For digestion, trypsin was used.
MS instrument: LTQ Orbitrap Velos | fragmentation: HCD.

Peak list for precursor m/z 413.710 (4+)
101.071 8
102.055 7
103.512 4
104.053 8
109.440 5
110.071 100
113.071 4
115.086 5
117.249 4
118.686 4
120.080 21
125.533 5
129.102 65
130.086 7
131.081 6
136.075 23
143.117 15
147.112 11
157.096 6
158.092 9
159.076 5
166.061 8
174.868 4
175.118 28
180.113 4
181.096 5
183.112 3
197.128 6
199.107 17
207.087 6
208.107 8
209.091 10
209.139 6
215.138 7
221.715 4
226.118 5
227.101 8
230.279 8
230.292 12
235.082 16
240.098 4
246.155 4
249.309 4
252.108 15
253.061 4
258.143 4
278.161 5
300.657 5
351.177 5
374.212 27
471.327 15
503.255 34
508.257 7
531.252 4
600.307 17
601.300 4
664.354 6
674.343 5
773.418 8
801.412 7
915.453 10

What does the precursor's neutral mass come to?
A neutral mass of 1650.811 Da follows from (m/z − 1.00728) × 4.

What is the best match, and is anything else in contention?
NHVFRFNHPEQAR
Chance of being right: 99%

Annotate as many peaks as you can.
{"y1": 175.118, "y2": 246.155, "y3": 374.212, "y4": 503.255, "y5": 600.307, "y5 2+": 300.657, "b2": 252.108, "b3": 351.177, "b6": 801.412, "b7": 915.453, "y1-NH3": 158.092, "b2-NH3": 235.082, "a6": 773.418, "internal PE-CO": 199.107, "internal PE-H2O": 209.091, "internal PE": 227.101, "imm. Q": 101.071, "imm. E": 102.055, "imm. H": 110.071, "imm. F": 120.080, "y5 isotope": 601.300}

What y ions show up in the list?
y1, y2, y3, y4 and y5.

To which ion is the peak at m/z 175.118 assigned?
Ion y1 is the peak at m/z 175.118: the last residue (R), charge 1+.

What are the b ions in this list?
b2, b3, b6 and b7.